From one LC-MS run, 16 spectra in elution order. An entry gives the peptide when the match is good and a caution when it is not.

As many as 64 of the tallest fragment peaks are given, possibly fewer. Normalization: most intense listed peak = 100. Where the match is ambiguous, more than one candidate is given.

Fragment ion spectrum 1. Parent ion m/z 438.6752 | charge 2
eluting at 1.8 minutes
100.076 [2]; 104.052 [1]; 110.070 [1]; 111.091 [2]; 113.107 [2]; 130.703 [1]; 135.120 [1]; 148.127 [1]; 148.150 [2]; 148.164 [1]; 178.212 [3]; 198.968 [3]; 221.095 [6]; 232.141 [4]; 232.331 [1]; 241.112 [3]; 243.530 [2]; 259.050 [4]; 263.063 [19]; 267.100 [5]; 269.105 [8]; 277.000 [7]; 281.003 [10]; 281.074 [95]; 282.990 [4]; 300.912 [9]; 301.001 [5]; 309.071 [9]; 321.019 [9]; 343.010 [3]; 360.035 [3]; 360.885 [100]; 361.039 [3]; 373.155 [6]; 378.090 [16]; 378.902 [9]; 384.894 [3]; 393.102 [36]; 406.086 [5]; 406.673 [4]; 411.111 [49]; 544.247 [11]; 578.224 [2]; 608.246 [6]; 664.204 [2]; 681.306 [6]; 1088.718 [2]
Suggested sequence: not identified
Measured neutral mass: 875.336 Da

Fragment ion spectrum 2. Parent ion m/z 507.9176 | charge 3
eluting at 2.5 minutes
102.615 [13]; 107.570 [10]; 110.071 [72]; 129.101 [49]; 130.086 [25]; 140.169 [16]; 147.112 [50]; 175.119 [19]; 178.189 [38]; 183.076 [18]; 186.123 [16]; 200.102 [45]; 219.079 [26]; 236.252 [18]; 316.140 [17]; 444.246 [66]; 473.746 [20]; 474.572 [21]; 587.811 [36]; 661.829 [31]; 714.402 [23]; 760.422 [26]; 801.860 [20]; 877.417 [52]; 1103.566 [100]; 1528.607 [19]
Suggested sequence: unidentified
Measured neutral mass: 1520.731 Da

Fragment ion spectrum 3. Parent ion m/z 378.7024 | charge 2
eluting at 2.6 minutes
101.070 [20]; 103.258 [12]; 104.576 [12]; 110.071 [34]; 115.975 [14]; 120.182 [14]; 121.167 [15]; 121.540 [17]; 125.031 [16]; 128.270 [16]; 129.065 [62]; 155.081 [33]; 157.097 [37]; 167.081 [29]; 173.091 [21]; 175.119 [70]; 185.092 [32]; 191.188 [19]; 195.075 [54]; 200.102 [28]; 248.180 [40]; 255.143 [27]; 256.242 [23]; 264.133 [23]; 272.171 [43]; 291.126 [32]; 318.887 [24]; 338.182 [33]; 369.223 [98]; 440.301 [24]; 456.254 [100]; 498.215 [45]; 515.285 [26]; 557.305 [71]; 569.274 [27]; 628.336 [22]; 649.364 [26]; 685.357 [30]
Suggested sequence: AGATSPPR [98%]
Monoisotopic mass: 755.3926 Da
Error: -3.1 ppm
Measured neutral mass: 755.390 Da
Identified fragments: 175.119 y1, 272.171 y2, 369.223 y3, 456.254 y4, 557.305 y5, 628.336 y6, 685.357 y7, 129.065 b2, 200.102 b3, 255.143 y2-17, 101.070 a2, 155.081 int(AT-18), 157.097 int(SP-28), 167.081 int(SP-18), 173.091 int(AT), 185.092 int(SP)

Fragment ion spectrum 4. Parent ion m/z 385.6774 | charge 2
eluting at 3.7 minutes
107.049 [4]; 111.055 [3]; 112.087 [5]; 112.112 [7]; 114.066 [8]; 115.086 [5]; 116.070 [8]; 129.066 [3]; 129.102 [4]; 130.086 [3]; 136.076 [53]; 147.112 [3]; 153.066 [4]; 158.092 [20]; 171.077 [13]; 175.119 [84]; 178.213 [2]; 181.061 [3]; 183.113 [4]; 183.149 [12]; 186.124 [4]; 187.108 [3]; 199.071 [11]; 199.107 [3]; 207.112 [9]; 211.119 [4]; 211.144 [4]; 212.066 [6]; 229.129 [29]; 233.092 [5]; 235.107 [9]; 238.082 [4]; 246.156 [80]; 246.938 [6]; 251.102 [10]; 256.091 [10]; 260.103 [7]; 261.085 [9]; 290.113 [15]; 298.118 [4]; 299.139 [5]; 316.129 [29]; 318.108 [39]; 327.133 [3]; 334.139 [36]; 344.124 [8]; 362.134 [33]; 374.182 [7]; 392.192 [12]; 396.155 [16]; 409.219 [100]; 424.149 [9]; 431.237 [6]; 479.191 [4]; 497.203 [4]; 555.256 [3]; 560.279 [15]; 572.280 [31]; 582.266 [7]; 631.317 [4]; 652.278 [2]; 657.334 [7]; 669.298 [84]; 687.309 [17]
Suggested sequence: no peptide assigned
Measured neutral mass: 769.340 Da

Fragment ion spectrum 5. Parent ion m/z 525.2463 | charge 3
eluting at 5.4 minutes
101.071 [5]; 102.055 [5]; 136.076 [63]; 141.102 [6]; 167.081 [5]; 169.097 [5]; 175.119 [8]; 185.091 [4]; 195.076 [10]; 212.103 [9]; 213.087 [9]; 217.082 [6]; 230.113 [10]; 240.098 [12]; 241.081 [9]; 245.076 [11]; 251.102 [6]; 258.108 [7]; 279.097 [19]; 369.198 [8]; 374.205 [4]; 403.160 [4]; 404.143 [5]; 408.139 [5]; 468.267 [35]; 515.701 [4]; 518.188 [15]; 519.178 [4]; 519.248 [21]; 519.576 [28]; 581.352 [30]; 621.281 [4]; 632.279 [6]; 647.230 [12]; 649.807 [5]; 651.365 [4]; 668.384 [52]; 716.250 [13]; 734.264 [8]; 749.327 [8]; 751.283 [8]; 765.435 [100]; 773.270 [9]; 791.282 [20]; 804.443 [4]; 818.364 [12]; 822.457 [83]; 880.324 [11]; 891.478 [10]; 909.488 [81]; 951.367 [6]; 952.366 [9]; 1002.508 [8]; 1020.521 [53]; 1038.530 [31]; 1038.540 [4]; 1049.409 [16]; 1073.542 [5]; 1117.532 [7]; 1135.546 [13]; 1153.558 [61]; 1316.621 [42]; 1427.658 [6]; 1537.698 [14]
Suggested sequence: no confident match
Measured neutral mass: 1572.717 Da

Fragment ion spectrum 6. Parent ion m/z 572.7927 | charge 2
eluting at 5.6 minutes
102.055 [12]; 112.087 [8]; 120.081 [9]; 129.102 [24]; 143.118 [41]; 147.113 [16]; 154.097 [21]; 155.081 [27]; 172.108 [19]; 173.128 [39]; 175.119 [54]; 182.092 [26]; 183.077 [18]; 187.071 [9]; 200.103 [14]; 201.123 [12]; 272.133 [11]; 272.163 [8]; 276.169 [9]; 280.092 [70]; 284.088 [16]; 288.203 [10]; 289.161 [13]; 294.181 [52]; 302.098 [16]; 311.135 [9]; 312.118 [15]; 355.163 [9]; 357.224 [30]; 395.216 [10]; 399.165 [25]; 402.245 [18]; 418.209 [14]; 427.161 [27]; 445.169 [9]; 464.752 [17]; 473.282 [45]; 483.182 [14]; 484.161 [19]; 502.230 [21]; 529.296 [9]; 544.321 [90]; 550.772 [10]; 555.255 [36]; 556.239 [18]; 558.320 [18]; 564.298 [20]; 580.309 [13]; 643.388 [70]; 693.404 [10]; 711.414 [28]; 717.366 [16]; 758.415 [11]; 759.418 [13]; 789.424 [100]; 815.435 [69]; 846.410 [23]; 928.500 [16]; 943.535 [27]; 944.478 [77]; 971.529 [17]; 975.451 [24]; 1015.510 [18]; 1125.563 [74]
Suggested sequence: unknown
Measured neutral mass: 1143.571 Da

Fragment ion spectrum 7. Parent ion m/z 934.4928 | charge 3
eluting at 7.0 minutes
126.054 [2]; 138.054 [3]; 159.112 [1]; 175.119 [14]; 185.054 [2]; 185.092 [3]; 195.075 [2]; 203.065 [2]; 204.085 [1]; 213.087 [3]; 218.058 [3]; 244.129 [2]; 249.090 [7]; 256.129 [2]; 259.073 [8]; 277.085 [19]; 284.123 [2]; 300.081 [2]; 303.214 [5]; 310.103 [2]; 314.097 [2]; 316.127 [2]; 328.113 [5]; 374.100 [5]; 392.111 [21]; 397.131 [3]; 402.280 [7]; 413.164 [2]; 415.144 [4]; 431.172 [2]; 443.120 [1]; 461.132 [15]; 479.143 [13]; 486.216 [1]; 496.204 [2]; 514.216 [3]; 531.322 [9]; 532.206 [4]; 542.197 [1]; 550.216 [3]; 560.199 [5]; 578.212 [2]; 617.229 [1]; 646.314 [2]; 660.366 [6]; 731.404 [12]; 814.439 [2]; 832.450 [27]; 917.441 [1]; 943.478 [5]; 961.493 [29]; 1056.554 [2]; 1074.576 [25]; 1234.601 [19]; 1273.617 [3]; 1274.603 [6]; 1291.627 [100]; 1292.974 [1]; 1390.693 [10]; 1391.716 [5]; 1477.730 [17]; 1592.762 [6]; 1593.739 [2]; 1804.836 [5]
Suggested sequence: no peptide assigned
Measured neutral mass: 2800.457 Da

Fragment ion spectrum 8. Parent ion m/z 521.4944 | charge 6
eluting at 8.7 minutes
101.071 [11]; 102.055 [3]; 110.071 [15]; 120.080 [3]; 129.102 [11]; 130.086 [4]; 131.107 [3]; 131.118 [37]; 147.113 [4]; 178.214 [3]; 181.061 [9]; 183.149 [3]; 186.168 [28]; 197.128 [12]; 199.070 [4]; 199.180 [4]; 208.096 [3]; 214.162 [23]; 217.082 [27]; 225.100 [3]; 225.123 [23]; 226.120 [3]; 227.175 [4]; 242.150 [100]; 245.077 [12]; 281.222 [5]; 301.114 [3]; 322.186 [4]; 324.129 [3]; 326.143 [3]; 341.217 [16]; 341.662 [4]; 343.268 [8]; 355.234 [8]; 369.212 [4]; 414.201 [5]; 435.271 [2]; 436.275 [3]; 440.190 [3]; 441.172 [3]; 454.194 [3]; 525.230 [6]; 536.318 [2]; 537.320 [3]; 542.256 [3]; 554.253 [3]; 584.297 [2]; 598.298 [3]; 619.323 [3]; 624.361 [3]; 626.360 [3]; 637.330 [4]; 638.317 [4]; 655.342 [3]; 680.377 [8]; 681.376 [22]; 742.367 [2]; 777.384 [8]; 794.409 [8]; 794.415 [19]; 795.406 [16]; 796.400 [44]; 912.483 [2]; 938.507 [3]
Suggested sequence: unidentified
Measured neutral mass: 3122.923 Da

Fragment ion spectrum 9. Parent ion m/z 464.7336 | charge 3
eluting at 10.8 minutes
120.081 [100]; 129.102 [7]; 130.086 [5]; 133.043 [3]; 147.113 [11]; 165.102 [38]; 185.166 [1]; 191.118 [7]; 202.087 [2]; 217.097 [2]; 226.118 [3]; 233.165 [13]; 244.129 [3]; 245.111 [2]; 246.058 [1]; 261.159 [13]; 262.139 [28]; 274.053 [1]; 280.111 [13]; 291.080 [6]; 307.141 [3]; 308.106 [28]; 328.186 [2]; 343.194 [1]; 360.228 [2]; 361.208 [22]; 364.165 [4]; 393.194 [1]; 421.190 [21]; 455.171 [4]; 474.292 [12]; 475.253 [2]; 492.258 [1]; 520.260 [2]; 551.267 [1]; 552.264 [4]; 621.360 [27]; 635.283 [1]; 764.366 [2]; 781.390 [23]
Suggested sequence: no confident match
Measured neutral mass: 1391.179 Da

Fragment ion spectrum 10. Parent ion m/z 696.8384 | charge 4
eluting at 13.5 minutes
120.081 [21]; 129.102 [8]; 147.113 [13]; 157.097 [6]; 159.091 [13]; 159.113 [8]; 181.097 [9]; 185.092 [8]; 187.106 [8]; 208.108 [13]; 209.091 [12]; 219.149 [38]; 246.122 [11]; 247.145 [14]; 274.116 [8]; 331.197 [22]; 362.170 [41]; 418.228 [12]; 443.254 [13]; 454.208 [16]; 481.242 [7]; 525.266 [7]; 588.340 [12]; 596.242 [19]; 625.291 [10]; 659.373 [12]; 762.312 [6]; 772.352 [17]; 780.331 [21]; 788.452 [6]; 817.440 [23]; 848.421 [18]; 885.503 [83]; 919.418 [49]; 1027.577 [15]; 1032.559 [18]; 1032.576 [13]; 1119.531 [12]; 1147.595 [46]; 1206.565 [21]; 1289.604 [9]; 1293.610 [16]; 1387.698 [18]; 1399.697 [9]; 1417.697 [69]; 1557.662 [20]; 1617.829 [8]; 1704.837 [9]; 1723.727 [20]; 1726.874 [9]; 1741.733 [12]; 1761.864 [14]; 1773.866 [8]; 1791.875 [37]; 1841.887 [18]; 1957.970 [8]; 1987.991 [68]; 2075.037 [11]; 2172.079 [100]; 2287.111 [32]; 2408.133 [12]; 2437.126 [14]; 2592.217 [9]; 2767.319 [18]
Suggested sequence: not identified
Measured neutral mass: 2783.324 Da

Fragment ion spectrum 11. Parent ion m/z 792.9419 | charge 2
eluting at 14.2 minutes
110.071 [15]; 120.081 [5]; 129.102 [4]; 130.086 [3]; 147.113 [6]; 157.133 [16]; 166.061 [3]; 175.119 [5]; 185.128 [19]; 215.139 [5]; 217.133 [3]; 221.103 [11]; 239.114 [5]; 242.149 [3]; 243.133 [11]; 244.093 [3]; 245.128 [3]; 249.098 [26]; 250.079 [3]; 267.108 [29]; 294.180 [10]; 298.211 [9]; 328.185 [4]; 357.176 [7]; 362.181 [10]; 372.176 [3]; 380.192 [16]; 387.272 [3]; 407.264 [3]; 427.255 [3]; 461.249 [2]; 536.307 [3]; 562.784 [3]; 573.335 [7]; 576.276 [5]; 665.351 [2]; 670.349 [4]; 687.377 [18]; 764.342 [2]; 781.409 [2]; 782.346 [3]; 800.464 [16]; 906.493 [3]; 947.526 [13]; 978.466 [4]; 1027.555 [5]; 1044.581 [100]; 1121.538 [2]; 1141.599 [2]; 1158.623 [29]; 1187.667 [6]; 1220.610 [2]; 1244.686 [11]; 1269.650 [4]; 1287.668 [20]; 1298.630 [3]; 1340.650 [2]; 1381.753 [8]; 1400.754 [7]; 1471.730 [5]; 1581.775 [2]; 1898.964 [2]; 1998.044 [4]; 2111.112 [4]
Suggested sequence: no peptide assigned
Measured neutral mass: 1583.869 Da

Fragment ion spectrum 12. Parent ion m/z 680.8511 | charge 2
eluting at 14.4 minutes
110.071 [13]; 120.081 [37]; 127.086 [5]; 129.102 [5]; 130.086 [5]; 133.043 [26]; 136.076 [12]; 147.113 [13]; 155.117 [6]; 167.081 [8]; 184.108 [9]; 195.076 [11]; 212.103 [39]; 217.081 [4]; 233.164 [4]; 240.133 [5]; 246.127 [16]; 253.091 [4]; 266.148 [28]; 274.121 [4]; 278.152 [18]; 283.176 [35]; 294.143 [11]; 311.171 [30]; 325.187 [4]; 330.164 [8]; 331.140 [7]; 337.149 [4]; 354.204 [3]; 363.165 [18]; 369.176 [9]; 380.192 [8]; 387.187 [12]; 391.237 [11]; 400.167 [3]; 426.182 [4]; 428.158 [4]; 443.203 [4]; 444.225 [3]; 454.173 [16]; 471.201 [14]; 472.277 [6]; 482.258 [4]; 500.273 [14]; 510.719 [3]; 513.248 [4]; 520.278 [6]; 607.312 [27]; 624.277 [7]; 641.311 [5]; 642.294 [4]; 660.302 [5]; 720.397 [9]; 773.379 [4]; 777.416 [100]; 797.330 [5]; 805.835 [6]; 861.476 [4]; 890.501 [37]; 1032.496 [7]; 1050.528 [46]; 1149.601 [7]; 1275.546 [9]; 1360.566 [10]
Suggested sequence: unknown
Measured neutral mass: 1359.688 Da

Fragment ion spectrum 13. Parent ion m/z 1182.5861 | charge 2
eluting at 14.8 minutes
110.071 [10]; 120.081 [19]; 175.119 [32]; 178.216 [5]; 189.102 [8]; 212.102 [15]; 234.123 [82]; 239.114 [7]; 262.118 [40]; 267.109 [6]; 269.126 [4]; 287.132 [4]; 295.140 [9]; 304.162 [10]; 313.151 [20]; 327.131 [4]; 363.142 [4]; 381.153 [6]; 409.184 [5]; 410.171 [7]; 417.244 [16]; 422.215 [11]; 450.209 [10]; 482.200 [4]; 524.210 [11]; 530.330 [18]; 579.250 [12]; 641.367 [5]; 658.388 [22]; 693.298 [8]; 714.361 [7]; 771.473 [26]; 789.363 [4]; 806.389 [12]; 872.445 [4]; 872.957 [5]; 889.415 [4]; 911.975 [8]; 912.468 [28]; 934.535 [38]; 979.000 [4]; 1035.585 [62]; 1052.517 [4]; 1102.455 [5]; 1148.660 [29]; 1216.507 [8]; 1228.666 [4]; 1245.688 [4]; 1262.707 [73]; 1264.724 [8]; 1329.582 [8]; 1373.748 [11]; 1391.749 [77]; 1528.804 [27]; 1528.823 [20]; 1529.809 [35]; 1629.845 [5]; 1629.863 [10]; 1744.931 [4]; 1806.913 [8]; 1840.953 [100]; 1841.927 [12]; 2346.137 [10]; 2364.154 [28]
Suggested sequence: unassigned
Measured neutral mass: 2363.158 Da

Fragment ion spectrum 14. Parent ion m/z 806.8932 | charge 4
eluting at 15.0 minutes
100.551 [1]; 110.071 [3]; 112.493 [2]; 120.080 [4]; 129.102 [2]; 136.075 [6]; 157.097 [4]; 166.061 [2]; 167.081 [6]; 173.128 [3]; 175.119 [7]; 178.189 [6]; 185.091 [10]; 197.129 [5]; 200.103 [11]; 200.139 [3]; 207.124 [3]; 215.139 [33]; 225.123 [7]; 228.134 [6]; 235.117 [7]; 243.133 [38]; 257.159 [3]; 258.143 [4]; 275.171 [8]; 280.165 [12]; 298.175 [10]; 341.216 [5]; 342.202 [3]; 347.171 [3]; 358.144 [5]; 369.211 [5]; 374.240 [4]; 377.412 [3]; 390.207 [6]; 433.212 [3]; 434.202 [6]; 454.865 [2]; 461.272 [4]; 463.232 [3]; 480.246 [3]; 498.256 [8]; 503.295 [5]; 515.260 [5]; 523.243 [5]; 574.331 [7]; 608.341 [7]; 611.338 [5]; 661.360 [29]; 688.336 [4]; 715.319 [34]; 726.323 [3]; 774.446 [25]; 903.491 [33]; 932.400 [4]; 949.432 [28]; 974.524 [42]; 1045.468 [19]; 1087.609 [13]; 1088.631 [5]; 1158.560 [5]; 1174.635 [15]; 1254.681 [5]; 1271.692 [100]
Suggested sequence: LPDHPQPMEILNLYLGDSLEPHPGEC[Carbamidomethyl]PR [90%]
Monoisotopic mass: 3223.5431 Da
Error: +0.2 ppm
Measured neutral mass: 3223.544 Da
Identified fragments: 175.119 y1, 715.319 y6, 949.432 y8, 463.232 b4, 688.336 b6, 1045.468 b9, 523.243 b9^2, 1158.560 b10, 932.400 y8-17, 298.175 a3, 110.071 H immonium, 136.075 Y immonium
Probably mixed in: ELVPSLAEISALSQR (2+, m/z 806.95): 243.133 b2, 342.202 b3, 390.207 y3, 503.295 y4, 574.331 y5, 661.360 y6, 774.446 y7, 903.491 y8, 974.524 y9, 1087.609 y10, 1174.635 y11, 1271.692 y12

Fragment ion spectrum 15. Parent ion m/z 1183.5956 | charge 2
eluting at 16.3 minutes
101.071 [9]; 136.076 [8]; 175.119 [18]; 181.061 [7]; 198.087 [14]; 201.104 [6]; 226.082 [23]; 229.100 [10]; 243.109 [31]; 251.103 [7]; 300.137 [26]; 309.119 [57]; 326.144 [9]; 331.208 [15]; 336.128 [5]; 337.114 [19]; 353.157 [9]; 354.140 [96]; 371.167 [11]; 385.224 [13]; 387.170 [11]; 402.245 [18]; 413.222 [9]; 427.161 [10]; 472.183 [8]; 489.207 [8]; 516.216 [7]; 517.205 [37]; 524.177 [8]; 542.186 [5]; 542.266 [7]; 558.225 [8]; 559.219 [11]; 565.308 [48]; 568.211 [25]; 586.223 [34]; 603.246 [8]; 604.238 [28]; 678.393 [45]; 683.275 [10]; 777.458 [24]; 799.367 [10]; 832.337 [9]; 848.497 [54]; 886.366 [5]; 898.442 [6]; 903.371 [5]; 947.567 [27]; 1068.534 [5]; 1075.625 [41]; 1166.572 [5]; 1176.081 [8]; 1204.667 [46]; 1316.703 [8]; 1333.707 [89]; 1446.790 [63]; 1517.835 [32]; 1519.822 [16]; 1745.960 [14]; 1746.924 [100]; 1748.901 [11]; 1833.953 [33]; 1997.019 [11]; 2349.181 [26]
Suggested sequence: unknown
Measured neutral mass: 2365.177 Da

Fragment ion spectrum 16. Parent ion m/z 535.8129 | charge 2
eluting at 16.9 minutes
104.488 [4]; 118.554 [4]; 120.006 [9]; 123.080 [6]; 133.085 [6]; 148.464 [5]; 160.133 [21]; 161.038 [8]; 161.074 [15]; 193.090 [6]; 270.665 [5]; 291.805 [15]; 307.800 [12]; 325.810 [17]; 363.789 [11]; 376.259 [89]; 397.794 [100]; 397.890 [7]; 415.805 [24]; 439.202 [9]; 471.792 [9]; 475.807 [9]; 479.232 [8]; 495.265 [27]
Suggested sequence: none found
Measured neutral mass: 1069.611 Da

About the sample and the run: Conditions of this sample: material: cells. Enzyme used for proteolysis: trypsin. The instrument was Orbitrap Fusion Lumos.